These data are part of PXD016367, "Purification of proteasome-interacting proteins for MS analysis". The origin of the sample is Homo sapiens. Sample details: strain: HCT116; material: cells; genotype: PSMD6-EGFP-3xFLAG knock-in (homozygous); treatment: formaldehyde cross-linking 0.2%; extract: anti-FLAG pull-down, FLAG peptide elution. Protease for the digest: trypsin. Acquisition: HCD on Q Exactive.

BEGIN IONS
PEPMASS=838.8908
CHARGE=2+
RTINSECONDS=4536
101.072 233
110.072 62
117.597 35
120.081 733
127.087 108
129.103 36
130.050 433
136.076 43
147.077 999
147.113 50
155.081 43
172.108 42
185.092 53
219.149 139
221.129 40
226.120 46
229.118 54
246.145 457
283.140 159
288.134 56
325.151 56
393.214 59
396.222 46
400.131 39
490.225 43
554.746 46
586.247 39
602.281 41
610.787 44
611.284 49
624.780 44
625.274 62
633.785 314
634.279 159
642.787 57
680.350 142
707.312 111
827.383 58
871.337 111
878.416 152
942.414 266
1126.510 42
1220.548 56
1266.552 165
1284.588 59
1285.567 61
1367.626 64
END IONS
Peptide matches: {"GPQLFHM(ox)DPSGTFVQ": "secure"}
Modified residues: oxidation on M7 | Explained intensity: 81% | Cleavages seen: 10 of 14 | Protein match: Proteasome subunit alpha type-5 (PSMA5, P28066) | Position in protein: 150-164 | Protein's organism: Homo sapiens | Observed mass: 1675.767 Da | Specificity: one end was not made by the enzyme | Order not fixed by the main ion series: G1-P2, F5-H6, P9-S10, G11-T12
Peak identities: 147.077 (y1); 120.081 (imm(F)); 246.145 (y2); 130.050 (y1-NH3); 633.785 (b12-H2O^2); 942.414 (b8); 101.072 (imm(Q)); 1266.552 (b12-H2O); 283.140 (b3); 634.279 (b12-NH3^2); 878.416 (b8-CH4SO); 680.350 (b6); 707.312 (b13-H2O^2); 127.087 (a2); 110.072 (imm(H)); 393.214 (y3); 827.383 (b7); 642.787 (b12^2); 229.118 (y2-NH3); 185.092 (int PS); 396.222 (b4); 226.120 (int PQ); 554.746 (b10-H2O^2); 155.081 (b2); 1126.510 (b10); 400.131 (int HM(ox)D)